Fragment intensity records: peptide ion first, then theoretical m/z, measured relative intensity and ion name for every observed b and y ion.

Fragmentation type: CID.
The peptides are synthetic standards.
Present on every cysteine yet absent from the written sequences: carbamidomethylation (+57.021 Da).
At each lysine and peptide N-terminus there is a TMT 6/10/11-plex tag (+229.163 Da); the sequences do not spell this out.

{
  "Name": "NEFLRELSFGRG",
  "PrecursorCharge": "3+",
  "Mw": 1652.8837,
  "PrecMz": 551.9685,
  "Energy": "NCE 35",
  "productMz": [262.135, 289.162, 318.677, 344.213, 383.198, 436.230, 445.258, 461.249, 473.256, 509.780, 517.791, 523.262, 566.322, 591.325, 609.838, 620.324, 636.346, 655.846, 683.372, 711.883, 733.408, 765.389, 789.933, 1018.552],
  "h": [1, 7, 2, 11, 1, 25, 43, 5, 46, 28, 13, 59, 12, 100, 35, 32, 32, 14, 39, 49, 22, 33, 1, 1],
  "assignment": ["y5 2+", "y3", "y6 2+", "b1", "y7 2+", "y4", "b5 2+", "y8 2+", "b2", "b6 2+", "y9 2+", "y5", "b7 2+", "y10 2+", "b8 2+", "b3", "y6", "y11 2+", "b9 2+", "b10 2+", "b4", "y7", "b11 2+", "b6"]
}

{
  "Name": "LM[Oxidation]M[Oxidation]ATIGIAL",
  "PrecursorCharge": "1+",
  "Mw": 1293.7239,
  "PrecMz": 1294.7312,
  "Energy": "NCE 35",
  "productMz": [490.290, 587.376, 637.325, 658.413, 708.362, 809.410, 922.494, 952.484, 979.515, 1092.599, 1163.637],
  "h": [3, 2, 2, 2, 7, 19, 44, 5, 16, 84, 100],
  "assignment": ["b2", "y6", "b3", "y7", "b4", "b5", "b6", "y9", "b7", "b8", "b9"]
}

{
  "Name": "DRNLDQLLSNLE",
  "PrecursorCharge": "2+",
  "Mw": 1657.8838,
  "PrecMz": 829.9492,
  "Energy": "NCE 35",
  "productMz": [261.145, 345.197, 462.219, 486.259, 501.298, 542.801, 575.304, 599.343, 615.341, 642.859, 688.388, 699.881, 728.425, 756.423, 843.452, 971.511, 1084.595, 1197.679, 1284.711, 1314.701, 1398.754],
  "h": [2, 8, 2, 11, 2, 21, 2, 28, 2, 18, 1, 100, 9, 69, 59, 11, 14, 22, 6, 8, 5],
  "assignment": ["y2", "b1", "y4", "b6 2+", "b2", "b7 2+", "y5", "b8 2+", "b3", "b9 2+", "y6", "b10 2+", "b4", "b11 2+", "b5", "b6", "b7", "b8", "b9", "y11", "b10"]
}

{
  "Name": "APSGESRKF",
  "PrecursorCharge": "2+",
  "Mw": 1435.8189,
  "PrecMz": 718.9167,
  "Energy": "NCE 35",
  "productMz": [301.207, 383.742, 457.748, 476.774, 485.292, 520.290, 523.344, 542.314, 568.817, 636.377, 671.356, 679.445, 758.388, 766.477, 895.520, 914.489, 952.541, 1039.573, 1136.626],
  "h": [41, 4, 3, 1, 4, 1, 14, 4, 47, 31, 55, 13, 2, 54, 3, 9, 4, 3, 100],
  "assignment": ["b1", "y4 2+", "b7 2+", "y6 2+", "b3", "y7 2+", "y2", "b4", "y8 2+", "b8 2+", "b5", "y3", "b6", "y4", "y5", "b7", "y6", "y7", "y8"]
}

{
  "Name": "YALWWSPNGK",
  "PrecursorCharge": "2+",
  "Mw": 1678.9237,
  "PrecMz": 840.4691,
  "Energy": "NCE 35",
  "productMz": [376.276, 393.234, 433.297, 459.256, 464.271, 547.340, 577.355, 644.393, 731.425, 763.434, 917.504, 949.513, 1036.545, 1103.583, 1216.668, 1247.641, 1287.705, 1304.662],
  "h": [6, 13, 9, 1, 31, 3, 45, 100, 36, 43, 41, 25, 58, 34, 12, 4, 9, 2],
  "assignment": ["y1", "b1", "y2", "y6 2+", "b2", "y3", "b3", "y4", "y5", "b4", "y6", "b5", "b6", "y7", "y8", "b8", "y9", "b9"]
}

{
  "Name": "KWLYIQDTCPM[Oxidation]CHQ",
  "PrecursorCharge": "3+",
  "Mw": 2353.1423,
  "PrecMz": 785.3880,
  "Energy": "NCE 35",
  "productMz": [284.135, 294.218, 344.631, 387.257, 444.166, 475.170, 525.331, 532.683, 581.873, 587.428, 591.201, 596.713, 645.902, 653.255, 688.254, 703.416, 734.786, 753.940, 773.507, 833.955, 848.285, 882.481, 884.368, 886.591, 949.332, 955.999, 1036.014, 1049.655, 1064.359, 1104.544, 1162.739, 1192.418, 1290.797, 1305.502, 1405.824, 1468.565, 1506.872, 1666.903],
  "h": [5, 5, 4, 9, 40, 2, 49, 4, 29, 15, 9, 4, 47, 5, 47, 100, 15, 55, 29, 96, 11, 7, 7, 13, 44, 22, 16, 11, 20, 49, 9, 5, 4, 5, 7, 4, 2, 4],
  "assignment": ["y2", "b1 2+", "y5 2+", "b2 2+", "y3", "y7 2+", "b4 2+", "y8 2+", "b5 2+", "b1", "y4", "y9 2+", "b6 2+", "y10 2+", "y5", "b7 2+", "y11 2+", "b8 2+", "b2", "b9 2+", "y6", "b10 2+", "y13 2+", "b3", "y7", "b11 2+", "b12 2+", "b4", "y8", "b13 2+", "b5", "y9", "b6", "y10", "b7", "y11", "b8", "b9"]
}

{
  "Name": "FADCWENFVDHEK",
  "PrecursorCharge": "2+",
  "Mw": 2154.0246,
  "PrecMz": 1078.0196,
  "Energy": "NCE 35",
  "productMz": [376.276, 377.239, 448.276, 505.318, 563.303, 642.377, 723.333, 757.404, 796.872, 825.864, 854.385, 856.473, 889.904, 890.385, 909.413, 1003.541, 1038.455, 1117.584, 1152.498, 1246.627, 1299.567, 1398.635, 1432.706, 1513.662, 1592.736, 1650.721, 1707.763, 1778.801, 1779.763],
  "h": [22, 10, 7, 16, 63, 100, 11, 24, 5, 2, 2, 12, 3, 9, 11, 13, 31, 23, 18, 11, 20, 19, 9, 85, 33, 7, 6, 7, 14],
  "assignment": ["y1", "b1", "b2", "y2", "b3", "y3", "b4", "y4", "y10 2+", "b11 2+", "y11 2+", "y5", "y12 2+", "b12 2+", "b5", "y6", "b6", "y7", "b7", "y8", "b8", "b9", "y9", "b10", "y10", "b11", "y11", "y12", "b12"]
}

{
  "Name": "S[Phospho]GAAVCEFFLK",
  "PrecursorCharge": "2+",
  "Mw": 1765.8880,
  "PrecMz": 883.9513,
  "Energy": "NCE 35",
  "productMz": [376.276, 397.169, 454.190, 456.773, 489.360, 525.227, 586.323, 596.264, 621.841, 636.428, 657.360, 695.333, 783.497, 855.363, 912.539, 984.406, 1072.570, 1131.474, 1171.638, 1242.675, 1278.543, 1313.713, 1370.734, 1391.627],
  "h": [77, 29, 6, 21, 46, 31, 6, 42, 5, 44, 4, 60, 85, 100, 28, 18, 98, 22, 59, 46, 21, 10, 60, 34],
  "assignment": ["y1", "b1", "b2", "y5 2+", "y2", "b3", "y7 2+", "b4", "y8 2+", "y3", "y9 2+", "b5", "y4", "b6", "y5", "b7", "y6", "b8", "y7", "y8", "b9", "y9", "y10", "b10"]
}

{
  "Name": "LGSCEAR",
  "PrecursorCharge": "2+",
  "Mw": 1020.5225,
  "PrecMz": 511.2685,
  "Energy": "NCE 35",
  "productMz": [175.119, 246.156, 311.634, 340.145, 343.254, 375.199, 400.276, 487.308, 535.229, 622.261, 647.338, 679.283, 776.381, 847.418],
  "h": [21, 70, 6, 9, 14, 3, 12, 33, 3, 14, 13, 38, 100, 18],
  "assignment": ["y1", "y2", "y5 2+", "y6 2+", "b1", "y3", "b2", "b3", "y4", "y5", "b4", "y6", "b5", "b6"]
}

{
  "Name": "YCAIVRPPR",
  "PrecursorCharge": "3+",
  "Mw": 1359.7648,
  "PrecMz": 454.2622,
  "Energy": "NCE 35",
  "productMz": [175.119, 185.116, 263.166, 272.172, 312.701, 369.224, 393.234, 404.761, 484.777, 496.781, 525.326, 545.307, 553.264, 593.834, 624.394, 737.478, 808.515, 836.454],
  "h": [27, 5, 6, 8, 6, 76, 11, 5, 27, 68, 6, 13, 45, 61, 100, 44, 2, 10],
  "assignment": ["y1", "y3 2+", "y4 2+", "y2", "y5 2+", "y3", "b1", "y7 2+", "y8 2+", "b6 2+", "y4", "b7 2+", "b2", "b8 2+", "y5", "y6", "y7", "b5"]
}

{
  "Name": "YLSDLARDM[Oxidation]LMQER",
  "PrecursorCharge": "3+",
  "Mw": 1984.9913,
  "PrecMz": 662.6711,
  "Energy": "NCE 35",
  "productMz": [582.317, 583.276, 593.350, 639.818, 708.377, 906.447],
  "h": [18, 18, 9, 82, 100, 27],
  "assignment": ["b8 2+", "y9 2+", "b3", "y10 2+", "b4", "b13 2+"]
}

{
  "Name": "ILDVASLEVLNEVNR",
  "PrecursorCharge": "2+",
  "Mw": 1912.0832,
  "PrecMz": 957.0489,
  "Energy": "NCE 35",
  "productMz": [343.254, 388.230, 422.238, 456.338, 517.273, 543.301, 571.365, 631.316, 670.434, 671.870, 729.383, 741.471, 744.400, 785.925, 828.503, 843.468, 941.587, 972.511, 1070.630, 1085.595, 1169.698, 1172.627, 1243.664, 1282.782, 1342.733, 1396.825, 1457.759, 1525.867, 1570.844, 1624.936, 1738.979],
  "h": [25, 5, 1, 13, 4, 4, 100, 7, 22, 4, 2, 29, 18, 3, 12, 30, 18, 18, 38, 11, 16, 37, 38, 9, 91, 5, 25, 5, 35, 4, 5],
  "assignment": ["b1", "y3", "y7 2+", "b2", "y4", "y9 2+", "b3", "y5", "b4", "y12 2+", "y13 2+", "b5", "y6", "y14 2+", "b6", "y7", "b7", "y8", "b8", "y9", "b9", "y10", "y11", "b10", "y12", "b11", "y13", "b12", "y14", "b13", "b14"]
}

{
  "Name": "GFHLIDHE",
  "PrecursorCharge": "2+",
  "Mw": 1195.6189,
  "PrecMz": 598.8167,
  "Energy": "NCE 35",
  "productMz": [285.119, 287.192, 342.705, 382.190, 399.247, 400.146, 434.260, 456.761, 513.230, 525.290, 571.319, 626.314, 684.403, 763.373, 797.487, 910.442, 912.514],
  "h": [43, 3, 6, 13, 3, 36, 7, 28, 18, 74, 23, 9, 34, 4, 71, 1, 100],
  "assignment": ["y2", "b1", "b4 2+", "y6 2+", "b5 2+", "y3", "b2", "b6 2+", "y4", "b7 2+", "b3", "y5", "b4", "y6", "b5", "y7", "b6"]
}

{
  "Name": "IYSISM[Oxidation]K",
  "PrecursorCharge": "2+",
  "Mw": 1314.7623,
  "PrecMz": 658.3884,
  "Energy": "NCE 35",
  "productMz": [343.254, 376.276, 487.265, 506.318, 523.311, 593.350, 610.343, 706.434, 723.427, 793.466, 810.459, 940.501, 973.523],
  "h": [56, 25, 2, 33, 13, 100, 43, 31, 18, 17, 30, 9, 70],
  "assignment": ["b1", "y1", "y6 2+", "b2", "y2", "b3", "y3", "b4", "y4", "b5", "y5", "b6", "y6"]
}